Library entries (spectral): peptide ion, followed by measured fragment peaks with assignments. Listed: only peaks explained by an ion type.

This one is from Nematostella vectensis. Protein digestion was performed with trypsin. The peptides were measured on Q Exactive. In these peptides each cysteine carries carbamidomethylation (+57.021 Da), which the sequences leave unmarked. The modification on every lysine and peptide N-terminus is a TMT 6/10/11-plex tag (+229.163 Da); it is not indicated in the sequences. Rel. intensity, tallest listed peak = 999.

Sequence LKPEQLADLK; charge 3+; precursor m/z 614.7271
(230.1694,999) [whole tag]
(315.2584,105) [a1]
(343.2532,216) [b1]
(355.1597,69) [internal-PEQ]
(376.2744,340) [y1]
(489.3583,506) [y2]
(604.3846,196) [y3]
(672.5141,231) [a2]
(675.4214,295) [y4]
(700.5101,418) [b2]
(788.5049,119) [y5]
(898.6096,106) [a4]
(926.6043,268) [b4]
(1026.6682,217) [a5]
(1054.6624,476) [b5]
(1139.7528,138) [a6]
(1142.6576,188) [y8]
(1167.7460,192) [b6]
(1238.7838,82) [b7]
(1353.8080,357) [b8]
(1499.9131,83) [y9]
Assignment confidence: very strong

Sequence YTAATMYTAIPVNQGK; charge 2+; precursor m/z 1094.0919
(230.1696,999) [whole tag]
(365.2377,107) [a1]
(376.2746,225) [y1]
(393.2328,231) [b1]
(433.2962,241) [y2]
(494.2803,127) [b2]
(561.3535,73) [y3]
(565.3173,239) [b3]
(636.3542,216) [b4]
(675.3948,154) [y4]
(737.4006,235) [b5]
(854.4873,76) [y6-NH3]
(868.4405,187) [b6]
(871.5178,872) [y6]
(984.6003,132) [y7]
(1031.5007,122) [b7]
(1055.6331,79) [y8]
(1132.5504,147) [b8]
(1156.6788,65) [y9]
(1185.5770,127) [b9-H2O]
(1203.5879,149) [b9]
(1316.6768,109) [b10]
Assignment confidence: strong